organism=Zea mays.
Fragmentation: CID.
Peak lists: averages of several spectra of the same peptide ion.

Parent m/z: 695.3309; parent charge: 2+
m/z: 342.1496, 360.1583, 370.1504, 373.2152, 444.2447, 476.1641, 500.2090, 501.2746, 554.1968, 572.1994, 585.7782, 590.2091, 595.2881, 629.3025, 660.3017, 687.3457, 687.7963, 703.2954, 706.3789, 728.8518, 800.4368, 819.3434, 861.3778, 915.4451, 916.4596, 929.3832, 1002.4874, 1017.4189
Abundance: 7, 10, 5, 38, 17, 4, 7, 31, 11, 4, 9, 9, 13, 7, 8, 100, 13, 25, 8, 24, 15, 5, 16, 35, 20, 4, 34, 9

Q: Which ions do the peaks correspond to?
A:
  370.1504 b4-H2O
  373.2152 y3
  444.2447 y4
  476.1641 internal SWSD
  501.2746 y5
  572.1994 b6-H2O
  585.7782 y10-H2O^2
  590.2091 b6
  629.3025 y11-H2O^2
  687.3457 y6
  703.2954 b7
  800.4368 y7
  915.4451 y8
  916.4596 y8 M+1
  1002.4874 y9
  1017.4189 b10

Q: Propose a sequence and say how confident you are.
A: GGSWSDIWGAPTR
Match probability: 0.99

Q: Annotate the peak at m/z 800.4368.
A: m/z 800.4368 = y7; the last 7 residues (IWGAPTR), charge 1+.

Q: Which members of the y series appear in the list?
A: y3, y4, y5, y6, y7, y8 and y9.

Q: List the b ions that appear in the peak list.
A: b6, b7 and b10.